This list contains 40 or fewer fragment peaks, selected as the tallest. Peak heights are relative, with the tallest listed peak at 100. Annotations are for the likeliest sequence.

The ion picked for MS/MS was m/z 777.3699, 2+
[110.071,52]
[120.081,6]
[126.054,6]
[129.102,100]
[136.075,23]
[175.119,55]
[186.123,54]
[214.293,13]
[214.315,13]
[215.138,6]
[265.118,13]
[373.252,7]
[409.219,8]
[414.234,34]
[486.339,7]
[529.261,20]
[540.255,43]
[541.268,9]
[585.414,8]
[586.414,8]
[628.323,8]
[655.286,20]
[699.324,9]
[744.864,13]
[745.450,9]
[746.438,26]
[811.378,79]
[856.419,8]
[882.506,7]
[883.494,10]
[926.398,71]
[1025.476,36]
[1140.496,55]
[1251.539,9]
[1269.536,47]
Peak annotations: 129.102 [a2], 136.075 [imm Y], 175.119 [y1], 186.123 [int GK], 409.219 [y3], 414.234 [b4], 529.261 [b5], 540.255 [y4], 628.323 [b6], 655.286 [y5], 699.324 [y12++], 811.378 [y7], 926.398 [y8], 1025.476 [y9], 1140.496 [y10], 1251.539 [y11-H2O], 1269.536 [y11]
Suggested sequence: VGKEDVDGVDMAYR, 0.99
Modified residues: none
Elemental formula: C65H104N18O24S
Monoisotopic mass: 1552.7192 Da
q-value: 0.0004
Protein's organism: Dreissena polymorpha
Precursor neutral mass: 1552.725 Da
Stretches of unproven order: V1-G2, G8-V9, A12-Y13

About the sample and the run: Sample from Dreissena polymorpha. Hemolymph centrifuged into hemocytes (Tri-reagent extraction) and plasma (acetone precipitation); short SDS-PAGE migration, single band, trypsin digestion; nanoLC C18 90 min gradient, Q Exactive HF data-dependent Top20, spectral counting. The sample was digested using trypsin. The experiment used Q Exactive HF as its mass spectrometer.